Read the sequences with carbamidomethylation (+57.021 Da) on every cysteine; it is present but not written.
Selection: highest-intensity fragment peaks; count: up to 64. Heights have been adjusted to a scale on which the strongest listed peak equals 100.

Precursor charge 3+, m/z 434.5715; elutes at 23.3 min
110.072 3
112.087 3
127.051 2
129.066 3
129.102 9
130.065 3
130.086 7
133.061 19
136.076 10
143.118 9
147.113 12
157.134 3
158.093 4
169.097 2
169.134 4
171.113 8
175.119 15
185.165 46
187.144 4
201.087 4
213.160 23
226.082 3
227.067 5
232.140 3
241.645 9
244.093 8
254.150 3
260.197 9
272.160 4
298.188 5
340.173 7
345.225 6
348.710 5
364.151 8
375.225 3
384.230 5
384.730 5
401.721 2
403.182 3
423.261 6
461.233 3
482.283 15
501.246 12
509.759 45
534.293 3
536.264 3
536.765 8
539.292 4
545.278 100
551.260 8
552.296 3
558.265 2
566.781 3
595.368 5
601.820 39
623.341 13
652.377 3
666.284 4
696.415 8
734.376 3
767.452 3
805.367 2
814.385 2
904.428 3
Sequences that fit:
  VLAPVRDSGMTR - 99%
Mods: none
Chemical formula: C54H96N18O17S
Theoretical neutral mass: 1300.6922 Da
Precursor error: +0.4 ppm
Matched intensity: 56%
Bond coverage: 7 of 11
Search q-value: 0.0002
Source protein: Argininosuccinate synthase (argG, Q0RFB2)
Location: 141-152
Species: Frankia alni
Labelled peaks: Imm-R-NH3 at 112.087, y1-NH3 at 158.093, int. AP at 169.097, y1 at 175.119, a2 at 185.165, b2 at 213.160, y9+++ at 340.173, y7-NH3++ at 403.182, y8++ at 461.233, y9-NH3++ at 501.246, y9++ at 509.759, y10-NH3++ at 536.765, y10++ at 545.278, y5 at 551.260, y11++ at 601.820, y6 at 666.284, y7-NH3 at 805.367, y8-NH3 at 904.428

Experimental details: The material is from Frankia alni ACN14a. Recorded for this sample: strain: ACN14a. Digestion protease: trypsin. Measurements were performed with Q Exactive as the instrument.